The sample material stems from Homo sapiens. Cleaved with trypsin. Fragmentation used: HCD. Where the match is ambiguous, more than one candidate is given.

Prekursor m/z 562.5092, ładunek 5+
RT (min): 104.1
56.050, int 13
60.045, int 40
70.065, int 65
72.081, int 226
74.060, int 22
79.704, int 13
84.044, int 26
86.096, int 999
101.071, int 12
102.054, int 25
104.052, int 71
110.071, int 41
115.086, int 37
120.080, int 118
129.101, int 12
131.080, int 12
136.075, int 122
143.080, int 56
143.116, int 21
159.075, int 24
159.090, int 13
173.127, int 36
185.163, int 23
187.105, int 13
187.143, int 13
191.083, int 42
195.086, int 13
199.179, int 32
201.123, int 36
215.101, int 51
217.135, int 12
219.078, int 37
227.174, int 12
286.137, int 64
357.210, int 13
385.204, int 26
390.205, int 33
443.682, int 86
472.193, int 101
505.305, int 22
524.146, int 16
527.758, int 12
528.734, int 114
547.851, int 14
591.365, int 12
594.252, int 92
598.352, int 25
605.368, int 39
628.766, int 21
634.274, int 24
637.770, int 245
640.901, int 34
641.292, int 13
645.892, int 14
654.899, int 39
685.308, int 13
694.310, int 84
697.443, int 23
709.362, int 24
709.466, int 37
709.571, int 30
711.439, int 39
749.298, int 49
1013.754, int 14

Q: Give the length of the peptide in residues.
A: 25 residues long.

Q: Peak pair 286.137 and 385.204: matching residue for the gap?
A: Here the gap is 99.067, a match for valine (V) with its residue mass of 99.068.

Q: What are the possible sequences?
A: VDAVIRKNIVSLLLSMLGHDEDNTR
Probability: 99%

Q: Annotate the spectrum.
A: 390.205 is y3, 634.274 is y5, 749.298 is y6, 443.682 is y7 2+, 472.193 is y8 2+, 528.734 is y9 2+, 594.252 is y10 2+, 637.770 is y11 2+, 694.310 is y12 2+, 215.101 is b2, 286.137 is b3, 385.204 is b4, 505.305 is b9 2+, 598.352 is b11 2+, 654.899 is b12 2+, 711.439 is b13 2+, 628.766 is y11-H2O 2+, 685.308 is y12-H2O 2+, 645.892 is b12-H2O 2+, 187.105 is a2, 357.210 is a4, 173.127 is internal-SL-CO, 191.083 is internal-SM-CO, 195.086 is internal-GH, 199.179 is internal-LL-CO, 201.123 is internal-SL, 219.078 is internal-SM, 227.174 is internal-LL, 60.045 is imm S, 72.081 is imm V, 74.060 is imm T, 84.044 is imm E-H2O, 86.096 is imm L/I, 102.054 is imm E, 104.052 is imm M, 110.071 is imm H